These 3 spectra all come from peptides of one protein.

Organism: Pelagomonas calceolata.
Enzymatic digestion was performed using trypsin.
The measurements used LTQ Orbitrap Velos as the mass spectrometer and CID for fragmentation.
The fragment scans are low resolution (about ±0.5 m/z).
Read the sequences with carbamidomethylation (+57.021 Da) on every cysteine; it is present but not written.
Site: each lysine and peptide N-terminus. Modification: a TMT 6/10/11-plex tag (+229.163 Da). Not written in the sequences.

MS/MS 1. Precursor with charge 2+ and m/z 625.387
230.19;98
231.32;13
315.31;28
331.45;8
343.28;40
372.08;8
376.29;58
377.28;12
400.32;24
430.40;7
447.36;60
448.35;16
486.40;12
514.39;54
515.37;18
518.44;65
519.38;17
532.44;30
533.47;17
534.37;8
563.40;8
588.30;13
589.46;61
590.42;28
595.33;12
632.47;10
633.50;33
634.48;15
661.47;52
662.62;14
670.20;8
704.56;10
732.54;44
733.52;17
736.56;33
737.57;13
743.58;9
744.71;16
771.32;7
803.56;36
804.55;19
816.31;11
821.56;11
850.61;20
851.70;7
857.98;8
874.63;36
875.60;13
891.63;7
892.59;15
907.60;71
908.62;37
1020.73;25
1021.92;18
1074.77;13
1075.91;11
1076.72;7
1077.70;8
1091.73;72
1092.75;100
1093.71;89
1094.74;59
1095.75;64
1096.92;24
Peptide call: LGNFAAAK (99%)
Fragment annotation:
230.19;98 = unassigned
231.32;13 = unassigned
315.31;28 = a1
331.45;8 = unassigned
343.28;40 = b1
372.08;8 = unassigned
376.29;58 = y1
377.28;12 = y1 iso1
400.32;24 = b2
430.40;7 = y2-NH3
447.36;60 = y2
448.35;16 = y2 iso1
486.40;12 = a3
514.39;54 = b3
515.37;18 = b3 iso1
518.44;65 = y3
519.38;17 = y3 iso1
532.44;30 = unassigned
533.47;17 = unassigned
534.37;8 = unassigned
563.40;8 = unassigned
588.30;13 = unassigned
589.46;61 = y4
590.42;28 = y4 iso1
595.33;12 = unassigned
632.47;10 = unassigned
633.50;33 = unassigned
634.48;15 = unassigned
661.47;52 = b4
662.62;14 = b4 iso1
670.20;8 = unassigned
704.56;10 = unassigned
732.54;44 = b5
733.52;17 = b5 iso1
736.56;33 = y5
737.57;13 = y5 iso1
743.58;9 = unassigned
744.71;16 = unassigned
771.32;7 = unassigned
803.56;36 = b6
804.55;19 = b6 iso1
816.31;11 = unassigned
821.56;11 = unassigned
850.61;20 = y6
851.70;7 = y6 iso1
857.98;8 = unassigned
874.63;36 = b7
875.60;13 = b7 iso1
891.63;7 = unassigned
892.59;15 = unassigned
907.60;71 = y7
908.62;37 = y7 iso1
1020.73;25 = unassigned
1021.92;18 = unassigned
1074.77;13 = unassigned
1075.91;11 = unassigned
1076.72;7 = unassigned
1077.70;8 = unassigned
1091.73;72 = unassigned
1092.75;100 = unassigned
1093.71;89 = unassigned
1094.74;59 = unassigned
1095.75;64 = unassigned
1096.92;24 = unassigned

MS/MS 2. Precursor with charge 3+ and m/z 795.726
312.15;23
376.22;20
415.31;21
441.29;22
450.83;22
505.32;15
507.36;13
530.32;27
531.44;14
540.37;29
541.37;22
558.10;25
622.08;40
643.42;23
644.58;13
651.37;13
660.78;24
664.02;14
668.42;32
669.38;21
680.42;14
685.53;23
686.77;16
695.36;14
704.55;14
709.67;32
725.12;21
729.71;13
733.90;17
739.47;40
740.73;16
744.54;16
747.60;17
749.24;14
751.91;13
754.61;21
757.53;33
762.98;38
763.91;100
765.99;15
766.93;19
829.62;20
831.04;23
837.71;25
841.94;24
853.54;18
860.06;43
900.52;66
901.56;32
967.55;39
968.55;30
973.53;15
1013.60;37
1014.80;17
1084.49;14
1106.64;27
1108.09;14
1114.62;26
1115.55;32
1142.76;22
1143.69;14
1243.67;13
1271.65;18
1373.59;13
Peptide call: QGDLEGALEEFNNAQVEHR (99%)
Fragment annotation:
312.15;23 = y2
376.22;20 = unassigned
415.31;21 = b2
441.29;22 = y3
450.83;22 = unassigned
505.32;15 = unassigned
507.36;13 = unassigned
530.32;27 = b3
531.44;14 = unassigned
540.37;29 = y4
541.37;22 = unassigned
558.10;25 = y9++
622.08;40 = y10++
643.42;23 = b4
644.58;13 = b4 iso1
651.37;13 = y5-NH3
660.78;24 = unassigned
664.02;14 = unassigned
668.42;32 = y5
669.38;21 = unassigned
680.42;14 = unassigned
685.53;23 = unassigned
686.77;16 = unassigned
695.36;14 = unassigned
704.55;14 = unassigned
709.67;32 = b11++
725.12;21 = unassigned
729.71;13 = unassigned
733.90;17 = unassigned
739.47;40 = y6
740.73;16 = unassigned
744.54;16 = unassigned
747.60;17 = unassigned
749.24;14 = unassigned
751.91;13 = unassigned
754.61;21 = unassigned
757.53;33 = unassigned
762.98;38 = unassigned
763.91;100 = unassigned
765.99;15 = unassigned
766.93;19 = b12++
829.62;20 = b6
831.04;23 = unassigned
837.71;25 = unassigned
841.94;24 = unassigned
853.54;18 = y7
860.06;43 = unassigned
900.52;66 = b7
901.56;32 = b7 iso1
967.55;39 = y8
968.55;30 = y8 iso1
973.53;15 = unassigned
1013.60;37 = b8
1014.80;17 = unassigned
1084.49;14 = unassigned
1106.64;27 = unassigned
1108.09;14 = unassigned
1114.62;26 = y9
1115.55;32 = unassigned
1142.76;22 = b9
1143.69;14 = b9 iso1
1243.67;13 = y10
1271.65;18 = b10
1373.59;13 = unassigned

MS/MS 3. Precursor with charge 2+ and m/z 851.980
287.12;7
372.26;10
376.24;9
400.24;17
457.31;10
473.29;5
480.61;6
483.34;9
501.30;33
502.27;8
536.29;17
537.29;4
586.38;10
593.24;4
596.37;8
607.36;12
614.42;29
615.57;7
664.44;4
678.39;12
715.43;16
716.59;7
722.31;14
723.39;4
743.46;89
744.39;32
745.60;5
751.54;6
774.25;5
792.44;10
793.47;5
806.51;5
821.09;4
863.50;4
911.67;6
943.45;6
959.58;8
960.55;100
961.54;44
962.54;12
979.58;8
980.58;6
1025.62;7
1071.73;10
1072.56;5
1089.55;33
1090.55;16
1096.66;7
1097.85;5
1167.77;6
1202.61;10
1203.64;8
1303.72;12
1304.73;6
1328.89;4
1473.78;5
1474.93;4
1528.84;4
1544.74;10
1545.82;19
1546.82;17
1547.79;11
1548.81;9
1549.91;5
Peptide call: GLTIEPANAACK (99%)
Fragment annotation:
287.12;7 = b1
372.26;10 = a2
376.24;9 = y1
400.24;17 = b2
457.31;10 = unassigned
473.29;5 = a3
480.61;6 = unassigned
483.34;9 = b3-H2O
501.30;33 = b3
502.27;8 = b3 iso1
536.29;17 = y2
537.29;4 = y2 iso1
586.38;10 = a4
593.24;4 = unassigned
596.37;8 = b4-H2O
607.36;12 = y3
614.42;29 = b4
615.57;7 = b4 iso1
664.44;4 = unassigned
678.39;12 = y4
715.43;16 = a5
716.59;7 = unassigned
722.31;14 = unassigned
723.39;4 = unassigned
743.46;89 = b5
744.39;32 = b5 iso1
745.60;5 = unassigned
751.54;6 = unassigned
774.25;5 = unassigned
792.44;10 = y5
793.47;5 = y5 iso1
806.51;5 = unassigned
821.09;4 = unassigned
863.50;4 = y6
911.67;6 = b7
943.45;6 = y7-NH3
959.58;8 = unassigned
960.55;100 = y7
961.54;44 = y7 iso1
962.54;12 = unassigned
979.58;8 = unassigned
980.58;6 = unassigned
1025.62;7 = b8
1071.73;10 = unassigned
1072.56;5 = unassigned
1089.55;33 = y8
1090.55;16 = y8 iso1
1096.66;7 = b9
1097.85;5 = b9 iso1
1167.77;6 = b10
1202.61;10 = y9
1203.64;8 = y9 iso1
1303.72;12 = y10
1304.73;6 = y10 iso1
1328.89;4 = unassigned
1473.78;5 = unassigned
1474.93;4 = unassigned
1528.84;4 = unassigned
1544.74;10 = unassigned
1545.82;19 = unassigned
1546.82;17 = unassigned
1547.79;11 = unassigned
1548.81;9 = unassigned
1549.91;5 = unassigned

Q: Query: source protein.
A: Hsp70-Hsp90 organising protein (PECAL_1P32090, A0A8J2S883).

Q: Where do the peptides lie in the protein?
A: QGDLEGALEEFNNAQVEHR (327-345), LGNFAAAK (421-428), GLTIEPANAACK (468-479).

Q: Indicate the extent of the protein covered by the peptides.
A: Covered: 39 of 557 residues = 7%.